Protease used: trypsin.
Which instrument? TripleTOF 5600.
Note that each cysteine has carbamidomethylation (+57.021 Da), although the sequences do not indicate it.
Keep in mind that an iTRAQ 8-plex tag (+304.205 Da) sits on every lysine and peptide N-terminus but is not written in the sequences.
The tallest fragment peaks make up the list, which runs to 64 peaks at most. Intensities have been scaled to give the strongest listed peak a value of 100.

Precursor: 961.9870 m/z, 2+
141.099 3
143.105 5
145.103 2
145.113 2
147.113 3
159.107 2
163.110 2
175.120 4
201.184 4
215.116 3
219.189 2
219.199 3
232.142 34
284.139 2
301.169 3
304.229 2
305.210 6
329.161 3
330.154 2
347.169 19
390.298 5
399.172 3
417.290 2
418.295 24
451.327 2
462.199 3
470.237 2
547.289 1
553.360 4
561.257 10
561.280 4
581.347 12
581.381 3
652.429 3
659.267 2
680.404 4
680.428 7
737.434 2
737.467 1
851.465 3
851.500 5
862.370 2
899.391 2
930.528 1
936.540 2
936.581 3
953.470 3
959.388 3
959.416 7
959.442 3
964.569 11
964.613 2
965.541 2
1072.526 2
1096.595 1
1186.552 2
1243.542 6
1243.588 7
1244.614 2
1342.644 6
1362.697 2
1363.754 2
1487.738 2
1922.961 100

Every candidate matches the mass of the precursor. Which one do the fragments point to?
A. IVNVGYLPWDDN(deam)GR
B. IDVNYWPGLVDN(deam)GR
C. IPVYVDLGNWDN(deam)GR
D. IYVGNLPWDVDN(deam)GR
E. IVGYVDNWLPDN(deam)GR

Answer: D

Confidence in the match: 0.99
Annotated peaks: 175.12 [y1 +R] | 232.14 [y2 +G] | 347.17 [y3 +N(deam)] | 462.20 [y4 +D] | 561.26 [y5 +V] | 862.37 [y7 +WD] | 959.42 [y8 +P] | 1072.53 [y9 +L] | 1186.55 [y10 +N] | 1243.59 [y11 +G] | 1342.64 [y12 +V] | 418.30 [b1 +I] | 680.43 [b3 +YV] | 851.50 [b5 +GN] | 964.57 [b6 +L] | 215.12 [y2-NH3] | 329.16 [y3-H2O] | 659.27 [y6-NH3] | 390.30 [a1] | 553.36 [a2] | 652.43 [a3] | 936.58 [a6] | 953.47 [precursor-NH3++] | 284.14 [internal PW]